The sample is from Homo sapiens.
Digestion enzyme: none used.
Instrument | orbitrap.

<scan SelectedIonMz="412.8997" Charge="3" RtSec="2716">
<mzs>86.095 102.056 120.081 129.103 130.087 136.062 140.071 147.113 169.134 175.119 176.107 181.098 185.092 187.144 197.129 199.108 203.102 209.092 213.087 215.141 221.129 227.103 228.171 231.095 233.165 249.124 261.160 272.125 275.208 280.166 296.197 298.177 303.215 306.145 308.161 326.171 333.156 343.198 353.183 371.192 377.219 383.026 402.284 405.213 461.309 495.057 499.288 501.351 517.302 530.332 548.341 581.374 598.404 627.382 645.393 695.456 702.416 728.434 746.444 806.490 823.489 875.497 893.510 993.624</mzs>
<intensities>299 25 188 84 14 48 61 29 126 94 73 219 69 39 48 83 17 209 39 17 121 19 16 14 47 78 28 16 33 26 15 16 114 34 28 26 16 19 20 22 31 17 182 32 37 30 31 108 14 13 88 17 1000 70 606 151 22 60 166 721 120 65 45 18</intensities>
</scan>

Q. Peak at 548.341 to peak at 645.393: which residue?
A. For a gap of 97.052, the match is proline (P), with residue mass 97.053.

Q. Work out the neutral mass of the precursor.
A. First m/z − 1.00728, then × 3: 1235.677 Da.

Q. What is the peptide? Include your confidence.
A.
#1 ETIFTPSSVKK | 99%

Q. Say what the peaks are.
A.
- y6+, 645.393
- imm. L/I, 86.095
- imm. F, 120.081
- y7+, 746.444
- y5+, 548.341
- y1-H2O+, 129.103
- y6-H2O+, 627.382
- y8-H2O+, 875.497
- y7-H2O+, 728.434
- y8+, 893.510
- b2-H2O+, 213.087
- y4+, 461.309
- y2+, 275.208
- internal PSSVK, 499.288
- y1+, 147.113
- b3-H2O+, 326.171
- a1+, 102.056
- internal PSSV, 371.192
- a2+, 203.102
- internal PSS, 272.125
- y1-NH3+, 130.087
- b2+, 231.095
- y5-H2O+, 530.332

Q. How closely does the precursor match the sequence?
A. From the calculated m/z, 412.8993, an error of +0.9 ppm follows.

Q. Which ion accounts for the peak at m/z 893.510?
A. The ion at m/z 893.510 is y8+, corresponding to the last 8 residues (FTPSSVKK), charge 1+.